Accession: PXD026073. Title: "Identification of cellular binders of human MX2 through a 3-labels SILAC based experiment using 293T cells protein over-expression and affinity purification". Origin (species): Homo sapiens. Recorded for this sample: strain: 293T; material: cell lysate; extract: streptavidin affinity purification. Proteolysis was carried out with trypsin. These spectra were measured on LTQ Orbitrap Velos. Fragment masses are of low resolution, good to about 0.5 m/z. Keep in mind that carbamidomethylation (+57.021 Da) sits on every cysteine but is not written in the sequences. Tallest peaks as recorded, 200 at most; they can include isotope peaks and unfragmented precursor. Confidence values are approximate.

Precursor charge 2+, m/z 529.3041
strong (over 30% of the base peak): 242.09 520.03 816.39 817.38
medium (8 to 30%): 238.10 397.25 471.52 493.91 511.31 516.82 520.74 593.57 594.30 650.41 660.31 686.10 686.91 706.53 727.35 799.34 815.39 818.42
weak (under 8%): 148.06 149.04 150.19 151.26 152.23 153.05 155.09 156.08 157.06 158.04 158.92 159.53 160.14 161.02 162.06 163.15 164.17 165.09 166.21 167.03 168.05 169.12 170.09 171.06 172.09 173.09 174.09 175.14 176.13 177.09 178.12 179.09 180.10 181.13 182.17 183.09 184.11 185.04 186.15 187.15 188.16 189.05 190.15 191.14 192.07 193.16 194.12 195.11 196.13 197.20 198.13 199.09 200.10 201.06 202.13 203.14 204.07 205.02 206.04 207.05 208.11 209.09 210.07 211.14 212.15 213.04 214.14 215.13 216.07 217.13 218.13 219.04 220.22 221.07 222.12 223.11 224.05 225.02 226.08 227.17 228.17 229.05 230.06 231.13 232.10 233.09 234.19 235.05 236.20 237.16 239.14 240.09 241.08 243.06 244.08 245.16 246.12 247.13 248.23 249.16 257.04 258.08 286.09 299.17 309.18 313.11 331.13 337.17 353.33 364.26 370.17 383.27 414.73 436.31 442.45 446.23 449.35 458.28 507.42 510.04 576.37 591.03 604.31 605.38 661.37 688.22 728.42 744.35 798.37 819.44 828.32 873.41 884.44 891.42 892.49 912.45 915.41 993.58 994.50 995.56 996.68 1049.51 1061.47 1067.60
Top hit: R[+10.0083]GIPGLPDGR[+10.0083]
Assignment confidence: confident
Lower-ranked matches: none close
PTMs: a heavy SILAC label on R1 and a heavy SILAC label on R10 | Formula: C32[13C]12H76N8[15N]8O13 | Error: -0.6 ppm | Matched intensity: 48% | Bonds covered: 5 of 9 | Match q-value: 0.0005 | Protein: Multifunctional protein CAD (CAD, P27708) | Protein positions: 1839-1848 | Stretches of unproven order: G2-I3, P4-L6, P7-D8
Ion assignments: 167.03 (y1-H2O); 185.04 (y1); 242.09 (y2); 337.17 (b3); 436.31 (y4-H2O); 446.23 (y9 2+); 520.03 (precursor-H2O 2+); 576.37 (a6); 604.31 (b6); 605.38 (b6 isotope); 798.37 (b8-H2O); 799.34 (b8-NH3); 816.39 (b8); 817.38 (b8 isotope); 891.42 (y9); 892.49 (y9 isotope)